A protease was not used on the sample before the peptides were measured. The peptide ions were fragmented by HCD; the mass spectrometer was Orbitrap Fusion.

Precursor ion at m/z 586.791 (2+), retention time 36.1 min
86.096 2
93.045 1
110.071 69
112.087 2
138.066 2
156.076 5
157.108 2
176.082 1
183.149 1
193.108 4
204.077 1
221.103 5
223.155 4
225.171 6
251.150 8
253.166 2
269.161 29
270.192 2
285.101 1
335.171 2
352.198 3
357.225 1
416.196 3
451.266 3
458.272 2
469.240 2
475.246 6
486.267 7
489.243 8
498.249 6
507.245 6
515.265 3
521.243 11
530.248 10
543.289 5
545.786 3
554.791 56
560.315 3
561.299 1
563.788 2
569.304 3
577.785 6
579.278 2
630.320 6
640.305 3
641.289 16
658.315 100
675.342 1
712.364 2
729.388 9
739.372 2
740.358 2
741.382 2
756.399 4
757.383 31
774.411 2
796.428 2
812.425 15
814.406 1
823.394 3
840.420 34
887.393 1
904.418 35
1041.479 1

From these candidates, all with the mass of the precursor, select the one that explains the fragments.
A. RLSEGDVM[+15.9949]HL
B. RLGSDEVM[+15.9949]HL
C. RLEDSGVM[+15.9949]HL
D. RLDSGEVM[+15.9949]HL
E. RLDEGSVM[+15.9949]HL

Option A: RLSEGDVM[+15.9949]HL. The b and y ion matches total 12 for A, 9 for B, 9 for C, 9 for D and 9 for E.

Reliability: confident, 99%
Marked peaks:
imm(L/I) 86.096
imm(H) 110.071
imm(R-NH3) 112.087
y2-H2O 251.150
b2-NH3 253.166
y2 269.161
b2 270.192
int. M[+15.9949]H 285.101
y3-CH4SO 352.198
b3 357.225
y3 416.196
y4-CH4SO 451.266
a4 458.272
b4-NH3 469.240
b4 486.267
y4 515.265
b9^2+ 521.243
b5 543.289
p-CH4SO^2+ 554.791
p-H2O^2+ 577.785
a6 630.320
b6-H2O 640.305
b6-NH3 641.289
b6 658.315
a7 729.388
b7-H2O 739.372
b7-NH3 740.358
b7 757.383
b8-CH4SO 840.420
b8-NH3 887.393
b8 904.418
b9 1041.479